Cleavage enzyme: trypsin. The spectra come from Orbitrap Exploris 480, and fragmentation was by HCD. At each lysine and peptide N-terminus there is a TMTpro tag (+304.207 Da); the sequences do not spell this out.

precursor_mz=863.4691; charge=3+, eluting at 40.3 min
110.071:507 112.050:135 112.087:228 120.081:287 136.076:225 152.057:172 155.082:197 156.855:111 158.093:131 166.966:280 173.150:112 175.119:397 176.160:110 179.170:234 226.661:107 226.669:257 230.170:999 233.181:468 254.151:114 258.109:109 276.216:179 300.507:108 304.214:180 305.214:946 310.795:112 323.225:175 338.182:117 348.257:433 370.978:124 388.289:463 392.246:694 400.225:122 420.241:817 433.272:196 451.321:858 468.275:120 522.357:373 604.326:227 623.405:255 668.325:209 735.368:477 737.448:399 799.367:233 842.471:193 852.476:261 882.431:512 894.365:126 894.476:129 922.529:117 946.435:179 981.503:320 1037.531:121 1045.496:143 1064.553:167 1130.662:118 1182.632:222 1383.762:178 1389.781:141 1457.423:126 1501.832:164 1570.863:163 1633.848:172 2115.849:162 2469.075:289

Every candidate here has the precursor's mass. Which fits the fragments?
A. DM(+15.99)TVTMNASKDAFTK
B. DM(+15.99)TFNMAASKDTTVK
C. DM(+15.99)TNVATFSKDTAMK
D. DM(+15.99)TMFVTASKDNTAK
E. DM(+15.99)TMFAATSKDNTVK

(D)
The matched b and y ions number 3 for A, 3 for B, 3 for C, 10 for D and 5 for E.

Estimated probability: 95%
What each peak is:
451.321 y1
522.357 y2
623.405 y3
737.448 y4
852.476 y5
420.241 b1
668.325 b3
799.367 b4
946.435 b5
1045.496 b6
604.326 b3-CH4SO
735.368 b4-CH4SO
882.431 b5-CH4SO
981.503 b6-CH4SO
392.246 a1
120.081 immonium F
305.214 cleaved tag